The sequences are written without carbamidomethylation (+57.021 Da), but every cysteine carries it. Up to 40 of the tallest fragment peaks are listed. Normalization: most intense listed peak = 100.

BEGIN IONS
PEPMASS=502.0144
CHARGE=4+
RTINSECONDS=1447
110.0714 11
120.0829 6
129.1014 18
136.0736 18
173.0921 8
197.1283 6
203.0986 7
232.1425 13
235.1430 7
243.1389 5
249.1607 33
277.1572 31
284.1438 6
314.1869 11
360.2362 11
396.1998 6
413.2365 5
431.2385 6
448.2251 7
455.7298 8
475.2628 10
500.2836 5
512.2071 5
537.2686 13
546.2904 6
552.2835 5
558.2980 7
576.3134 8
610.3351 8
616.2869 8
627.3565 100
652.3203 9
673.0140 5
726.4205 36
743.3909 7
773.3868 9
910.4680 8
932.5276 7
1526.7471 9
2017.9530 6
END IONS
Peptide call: KGQTCVVHYVGSLTDGRK - 90%
Molecular formula: C85H141N27O27S | Theoretical neutral mass: 2004.0211 Da | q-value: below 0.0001
Labelled peaks:
* 360.24 = y3 +GRK
* 475.26 = y4 +D
* 576.31 = y5 +T
* 932.53 = y9
* 314.19 = b3 +KGQ
* 773.39 = b7
* 910.47 = b8 +H
* 455.73 = b8^2
* 537.27 = b9^2 +Y
* 129.10 = y1-H2O
* 558.30 = y5-H2O
* 110.07 = immonium H
* 136.07 = immonium Y

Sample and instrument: The sample was obtained from Cyprinus carpio. The sample: material: skin mucus; treatment: Ichthyophthirius multifiliis exposure by cohabitation; time: 1 day post-exposure; group: exposed 1 day. Digested with trypsin. Instrument for these spectra: TripleTOF 5600.